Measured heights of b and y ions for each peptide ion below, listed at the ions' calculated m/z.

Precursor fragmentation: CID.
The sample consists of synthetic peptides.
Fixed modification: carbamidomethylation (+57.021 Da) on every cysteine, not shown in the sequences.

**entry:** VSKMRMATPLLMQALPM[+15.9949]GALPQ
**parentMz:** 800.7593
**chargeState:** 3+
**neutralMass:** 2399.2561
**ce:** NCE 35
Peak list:
- 244.129  6 <y2>
- 614.849  2 <b11^2>
- 680.369  3 <b12^2>
- 729.360  4 <y7>
- 744.398  2 <b13^2>
- 779.917  3 <b14^2>
- 836.459  7 <b15^2>
- 987.014  1 <b18^2>
- 1022.532  6 <b19^2>
- 1079.074  100 <b20^2>

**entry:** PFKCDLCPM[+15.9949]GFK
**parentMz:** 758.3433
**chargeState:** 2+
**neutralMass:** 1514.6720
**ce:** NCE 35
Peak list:
- 245.128  10 <b2>
- 294.181  3 <y2>
- 351.203  7 <y3>
- 373.223  19 <b3>
- 498.238  5 <y4>
- 533.254  14 <b4>
- 572.235  2 <y9^2>
- 583.246  1 <b9^2>
- 595.291  62 <y5>
- 611.756  2 <b10^2>
- 636.283  100 <y10^2>
- 648.281  43 <b5>
- 685.291  12 <b11^2>
- 709.817  32 <y11^2>
- 761.365  3 <b6>
- 868.406  47 <y7>
- 921.396  60 <b7>
- 983.432  41 <y8>
- 1018.448  2 <b8>
- 1143.463  91 <y9>
- 1165.484  9 <b9>
- 1222.505  3 <b10>
- 1271.558  18 <y10>
- 1369.574  6 <b11>
- 1418.627  2 <y11>

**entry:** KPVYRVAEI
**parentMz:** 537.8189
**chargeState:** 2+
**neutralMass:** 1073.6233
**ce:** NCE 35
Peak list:
- 226.155  7 <b2>
- 261.145  2 <y2>
- 325.223  2 <b3>
- 407.750  6 <b7^2>
- 472.272  46 <b8^2>
- 473.771  72 <y8^2>
- 587.351  6 <y5>
- 644.388  2 <b5>
- 743.456  2 <b6>
- 750.414  26 <y6>
- 814.493  4 <b7>
- 849.483  30 <y7>
- 946.536  100 <y8>

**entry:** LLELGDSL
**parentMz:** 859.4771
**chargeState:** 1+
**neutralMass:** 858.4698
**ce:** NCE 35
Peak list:
- 334.161  2 <y3>
- 356.218  32 <b3>
- 391.182  2 <y4>
- 469.302  33 <b4>
- 504.266  79 <y5>
- 526.324  20 <b5>
- 633.309  56 <y6>
- 641.350  82 <b6>
- 728.383  100 <b7>
- 746.393  7 <y7>

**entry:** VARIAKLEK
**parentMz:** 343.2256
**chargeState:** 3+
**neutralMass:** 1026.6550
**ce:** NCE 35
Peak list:
- 147.113  14 <y1>
- 171.113  4 <b2>
- 195.123  6 <y3^2>
- 256.171  3 <b5^2>
- 259.171  3 <y4^2>
- 276.155  5 <y2>
- 294.689  2 <y5^2>
- 320.219  7 <b6^2>
- 327.214  6 <b3>
- 376.761  11 <b7^2>
- 389.239  25 <y3>
- 429.282  14 <y7^2>
- 440.298  4 <b4>
- 441.282  23 <b8^2>
- 464.801  100 <y8^2>
- 511.335  21 <b5>
- 517.334  7 <y4>
- 588.372  2 <y5>
- 639.430  7 <b6>

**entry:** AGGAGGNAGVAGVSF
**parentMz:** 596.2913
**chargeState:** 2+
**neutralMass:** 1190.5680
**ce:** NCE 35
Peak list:
- 253.118  51 <y2>
- 352.187  2 <y3>
- 409.208  10 <y4>
- 480.245  27 <y5>
- 485.210  4 <b7>
- 556.247  6 <b8>
- 579.314  16 <y6>
- 613.269  1 <b9>
- 636.335  9 <y7>
- 707.372  5 <y8>
- 712.337  29 <b10>
- 783.374  19 <b11>
- 821.415  1 <y9>
- 840.396  6 <b12>
- 878.437  2 <y10>
- 935.458  3 <y11>
- 939.464  100 <b13>
- 1026.496  22 <b14>

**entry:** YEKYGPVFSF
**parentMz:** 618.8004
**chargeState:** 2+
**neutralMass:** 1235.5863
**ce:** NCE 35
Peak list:
- 253.118  51 <y2>
- 293.113  35 <b2>
- 321.150  2 <b5^2>
- 369.676  2 <b6^2>
- 400.187  24 <y3>
- 419.211  2 <b7^2>
- 421.208  16 <b3>
- 472.747  6 <y8^2>
- 492.745  17 <b8^2>
- 499.255  7 <y4>
- 536.261  63 <b9^2>
- 537.269  31 <y9^2>
- 584.271  27 <b4>
- 596.308  85 <y5>
- 641.293  19 <b5>
- 653.329  21 <y6>
- 738.346  4 <b6>
- 816.393  38 <y7>
- 837.414  64 <b7>
- 944.488  100 <y8>
- 984.483  70 <b8>
- 1071.515  27 <b9>
- 1073.530  6 <y9>

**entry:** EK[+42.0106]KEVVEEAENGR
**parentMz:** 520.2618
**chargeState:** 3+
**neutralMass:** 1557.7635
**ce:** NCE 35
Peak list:
- 173.595  2 <y3^2>
- 175.119  2 <y1>
- 232.140  10 <y2>
- 238.117  1 <y4^2>
- 273.635  11 <y5^2>
- 300.155  5 <b2>
- 328.684  12 <b5^2>
- 338.156  10 <y6^2>
- 346.183  43 <y3>
- 378.219  17 <b6^2>
- 402.678  21 <y7^2>
- 428.250  13 <b3>
- 442.740  21 <b7^2>
- 452.212  18 <y8^2>
- 475.226  100 <y4>
- 501.746  16 <y9^2>
- 507.261  20 <b8^2>
- 542.780  34 <b9^2>
- 546.263  68 <y5>
- 557.293  3 <b4>
- 566.267  2 <y10^2>
- 607.301  18 <b10^2>
- 630.315  8 <y11^2>
- 656.361  23 <b5>
- 664.322  8 <b11^2>
- 675.306  56 <y6>
- 692.833  1 <b12^2>
- 715.368  6 <y12^2>
- 755.430  17 <b6>
- 804.348  44 <y7>
- 884.472  7 <b7>
- 903.417  2 <y8>
- 1013.515  3 <b8>

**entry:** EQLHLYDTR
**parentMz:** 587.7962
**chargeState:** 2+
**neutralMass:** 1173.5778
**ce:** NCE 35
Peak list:
- 258.108  5 <b2>
- 276.167  100 <y2>
- 277.632  8 <y4^2>
- 391.194  3 <y3>
- 402.704  5 <y6^2>
- 459.246  8 <y7^2>
- 508.251  5 <b4>
- 554.257  13 <y4>
- 621.336  8 <b5>
- 667.341  15 <y5>
- 784.399  3 <b6>
- 804.400  18 <y6>
- 899.426  95 <b7>
- 917.484  8 <y7>

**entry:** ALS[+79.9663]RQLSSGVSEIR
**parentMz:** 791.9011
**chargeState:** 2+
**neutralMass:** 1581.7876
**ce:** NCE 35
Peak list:
- 288.203  43 <y2>
- 417.246  4 <y3>
- 504.278  14 <y4>
- 508.228  4 <b4>
- 538.291  7 <y10^2>
- 603.346  3 <y5>
- 616.341  100 <y11^2>
- 636.286  8 <b5>
- 660.367  10 <y6>
- 699.840  25 <y12^2>
- 704.845  3 <b13^2>
- 747.400  20 <y7>
- 749.371  19 <b6>
- 756.383  3 <y13^2>
- 834.432  40 <y8>
- 836.403  5 <b7>
- 947.516  16 <y9>
- 1075.574  17 <y10>
- 1079.525  10 <b10>
- 1295.599  15 <b12>
- 1408.683  9 <b13>